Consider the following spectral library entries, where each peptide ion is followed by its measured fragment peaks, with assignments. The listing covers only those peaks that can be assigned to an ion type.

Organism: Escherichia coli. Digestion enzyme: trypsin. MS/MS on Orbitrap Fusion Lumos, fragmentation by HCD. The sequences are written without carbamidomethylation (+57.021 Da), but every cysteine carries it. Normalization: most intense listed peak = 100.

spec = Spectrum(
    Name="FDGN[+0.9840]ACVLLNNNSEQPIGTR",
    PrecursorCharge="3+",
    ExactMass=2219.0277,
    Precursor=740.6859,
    mzs=[175.119, 228.135, 229.094, 235.108, 260.107, 263.103, 272.167, 333.189, 341.219, 373.192, 446.274, 506.190, 543.327, 558.277, 606.788, 615.299, 666.221, 671.386, 671.841, 719.872, 728.384, 728.886, 734.683, 735.015, 735.348, 747.280, 765.290, 800.429, 857.932, 860.364, 878.374, 887.461, 984.480, 991.459, 1001.505, 1105.501, 1115.547, 1212.566, 1229.591],
    intensities=[9, 7, 10, 7, 4, 12, 23, 42, 5, 5, 7, 11, 100, 6, 9, 17, 7, 40, 17, 6, 21, 23, 7, 15, 26, 8, 26, 29, 6, 7, 26, 37, 5, 21, 15, 6, 14, 10, 17],
    ion=["y1", "internal LN", "internal NN", "a2", "internal CV", "b2", "y5++", "y3", "internal LLN", "internal CVL", "y4", "b5", "y5", "y10++", "y11-NH3++", "y11++", "b6", "y6", "y12++", "y13-NH3++", "y13++", "y13++ isotope", "p-H2O+++", "p-NH3+++", "p-NH3+++ isotope", "b7-H2O", "b7", "y7", "y15++", "b8-H2O", "b8", "y8", "y9-NH3", "b9", "y9", "b10", "y10", "y11-NH3", "y11"]
)
Confidence in the match: very likely